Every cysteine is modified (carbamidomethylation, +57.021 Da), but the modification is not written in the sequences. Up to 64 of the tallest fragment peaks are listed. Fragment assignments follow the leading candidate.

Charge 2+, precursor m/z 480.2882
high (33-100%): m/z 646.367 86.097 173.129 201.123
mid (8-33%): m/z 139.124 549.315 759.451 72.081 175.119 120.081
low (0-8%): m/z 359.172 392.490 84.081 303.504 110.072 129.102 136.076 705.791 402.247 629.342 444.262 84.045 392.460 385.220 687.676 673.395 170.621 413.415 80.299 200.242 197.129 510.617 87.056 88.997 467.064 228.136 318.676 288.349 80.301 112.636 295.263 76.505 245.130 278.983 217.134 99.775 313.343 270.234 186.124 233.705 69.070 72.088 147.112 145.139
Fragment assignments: 175.119 is y1; 402.247 is y3; 549.315 is y4; 646.367 is y5; 759.451 is y6; 201.123 is b2; 385.220 is y3-NH3; 629.342 is y5-NH3; 173.129 is a2; 217.134 is int. PF-CO; 228.136 is int. NI; 245.130 is int. PF; 359.172 is int. PFN; 86.097 is Imm-L/I; 87.056 is Imm-N; 120.081 is Imm-F
Possible identities:
  SLLPFNIR [98%]
Modified residues: none | Monoisotopic mass: 958.5600 Da | Precursor mass error: +1.9 ppm | Share of listed intensity explained: 72% | Bonds covered: 5 of 7 | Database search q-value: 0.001 | Protein match: Peroxidase (A0A5K4F4L5) | Residues: 954-961 | Stretches of unproven order: S1-L2, N6-I7

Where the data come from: The sample was prepared from Schistosoma mansoni. Adult worms perfused from mice at 45 days, fixed in RNAlater, microdissected; sonicated, RapiGest denaturation, reduction/alkylation, trypsin digestion; nano-LC-MS/MS DDA on Q Exactive HF, Orbitrap Fusion (CID/HCD) or Q Exactive (geLC). The sample: material: esophageal fragment; time: adult, 45 days after mouse infection. Peptides were generated by digestion with trypsin.